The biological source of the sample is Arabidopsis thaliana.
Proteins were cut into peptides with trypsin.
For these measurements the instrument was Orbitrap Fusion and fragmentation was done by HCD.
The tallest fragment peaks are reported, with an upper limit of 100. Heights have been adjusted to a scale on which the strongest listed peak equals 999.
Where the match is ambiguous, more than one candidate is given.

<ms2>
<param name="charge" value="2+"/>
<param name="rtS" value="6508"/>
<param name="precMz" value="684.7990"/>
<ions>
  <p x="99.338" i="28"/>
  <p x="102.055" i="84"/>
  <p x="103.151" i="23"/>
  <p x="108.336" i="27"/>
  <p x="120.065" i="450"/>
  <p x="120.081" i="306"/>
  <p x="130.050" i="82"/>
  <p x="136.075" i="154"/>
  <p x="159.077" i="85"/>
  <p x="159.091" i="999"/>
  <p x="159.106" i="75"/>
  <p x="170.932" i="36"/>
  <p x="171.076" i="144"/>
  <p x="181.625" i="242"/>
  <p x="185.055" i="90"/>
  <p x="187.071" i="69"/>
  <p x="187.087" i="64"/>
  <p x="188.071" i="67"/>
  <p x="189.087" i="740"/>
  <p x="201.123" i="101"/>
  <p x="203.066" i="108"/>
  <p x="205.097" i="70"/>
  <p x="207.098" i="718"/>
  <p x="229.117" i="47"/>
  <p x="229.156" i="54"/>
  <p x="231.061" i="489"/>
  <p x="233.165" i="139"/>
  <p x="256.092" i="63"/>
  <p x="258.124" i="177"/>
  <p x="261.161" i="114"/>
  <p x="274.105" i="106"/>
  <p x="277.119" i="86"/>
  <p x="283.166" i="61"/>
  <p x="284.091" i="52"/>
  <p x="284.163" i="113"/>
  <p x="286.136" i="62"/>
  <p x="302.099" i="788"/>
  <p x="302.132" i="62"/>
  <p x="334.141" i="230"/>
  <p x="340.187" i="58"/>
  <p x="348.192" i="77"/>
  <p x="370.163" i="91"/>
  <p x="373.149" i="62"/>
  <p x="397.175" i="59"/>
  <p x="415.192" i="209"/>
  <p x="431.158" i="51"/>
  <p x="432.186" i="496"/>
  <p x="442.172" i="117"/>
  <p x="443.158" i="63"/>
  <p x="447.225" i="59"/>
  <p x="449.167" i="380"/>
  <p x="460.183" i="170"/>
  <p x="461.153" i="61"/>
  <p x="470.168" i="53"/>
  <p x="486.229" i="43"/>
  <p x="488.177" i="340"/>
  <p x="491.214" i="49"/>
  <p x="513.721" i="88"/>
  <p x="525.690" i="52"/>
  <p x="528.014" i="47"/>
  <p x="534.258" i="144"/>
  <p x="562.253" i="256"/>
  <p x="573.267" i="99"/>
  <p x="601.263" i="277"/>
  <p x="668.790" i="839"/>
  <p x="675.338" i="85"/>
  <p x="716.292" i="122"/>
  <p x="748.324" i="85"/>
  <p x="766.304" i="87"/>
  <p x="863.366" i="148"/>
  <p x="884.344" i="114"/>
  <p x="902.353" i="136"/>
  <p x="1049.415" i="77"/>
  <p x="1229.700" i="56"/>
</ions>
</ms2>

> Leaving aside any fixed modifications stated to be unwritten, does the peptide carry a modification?
None to report.

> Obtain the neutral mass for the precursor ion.
That works out to 1367.583 Da: (m/z − 1.00728) × 2.

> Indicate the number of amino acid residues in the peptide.
12 amino acid residues.

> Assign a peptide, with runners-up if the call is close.
DDAWLDGEFIST [0.99]

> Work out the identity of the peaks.
120.065 y1; 207.098 y2; 231.061 b2; 302.099 b3; 488.177 b4; 601.263 b5; 716.292 b6; 902.353 b8; 1049.415 b9; 102.055 y1-H2O; 189.087 y2-H2O; 284.091 b3-H2O; 470.168 b4-H2O; 884.344 b8-H2O; 203.066 a2; 274.105 a3; 460.183 a4; 573.267 a5; 159.077 int. DA-CO; 187.071 int. DA; 201.123 int. IS; 229.117 int. LD; 233.165 int. FI-CO; 258.124 int. AW; 261.161 int. FI; 277.119 int. EF; 334.141 int. GEF; 348.192 int. FIS; 373.149 int. DAW; 447.225 int. GEFI; 449.167 int. DGEF; 120.081 imm(F); 159.091 imm(W)

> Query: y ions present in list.
y1 and y2.

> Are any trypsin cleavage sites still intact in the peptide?
Zero.